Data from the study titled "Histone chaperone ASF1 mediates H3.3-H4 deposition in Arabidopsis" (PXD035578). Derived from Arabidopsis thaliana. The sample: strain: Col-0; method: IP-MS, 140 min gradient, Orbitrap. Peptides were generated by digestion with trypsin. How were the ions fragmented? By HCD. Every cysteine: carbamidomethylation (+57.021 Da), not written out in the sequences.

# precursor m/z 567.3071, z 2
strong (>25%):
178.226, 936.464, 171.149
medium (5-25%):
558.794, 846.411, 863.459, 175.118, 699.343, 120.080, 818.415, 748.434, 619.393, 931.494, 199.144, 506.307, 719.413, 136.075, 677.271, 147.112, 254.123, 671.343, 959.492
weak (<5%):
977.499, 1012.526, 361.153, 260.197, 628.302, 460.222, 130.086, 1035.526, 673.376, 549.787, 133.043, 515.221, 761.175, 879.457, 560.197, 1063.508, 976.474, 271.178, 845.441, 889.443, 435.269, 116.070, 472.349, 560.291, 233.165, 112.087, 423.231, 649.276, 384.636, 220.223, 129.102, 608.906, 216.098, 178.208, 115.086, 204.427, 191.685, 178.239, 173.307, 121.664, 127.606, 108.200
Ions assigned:
112.087 → imm R-17
120.080 → imm F
175.118 → y1
254.123 → b2-17
271.178 → y2-17
423.231 → y7-18^2
435.269 → y3
506.307 → y4
515.221 → b4
558.794 → prec-17^2
619.393 → y5
628.302 → b5
671.343 → a6
699.343 → b6
748.434 → y6
818.415 → a7
845.441 → y7-18
846.411 → b7
863.459 → y7
931.494 → a8
959.492 → b8
Candidate peptides: {"NRDELAFIR": "very strong"}
Formula: C49H80N16O15
Calculated mass: 1132.5989 Da
Precursor error: +0.7 ppm
Matched intensity: 40%
Cleavages seen: 7 of 8
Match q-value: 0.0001
Measured neutral mass: 1132.600 Da
Likely co-fragmented peptide: VVGCSCLVIK, 2+, precursor 567.81. Ions: y1 147.112, b2 199.144, y2 260.197, y4 472.349, y6 719.413, y8 936.464, y9 1035.526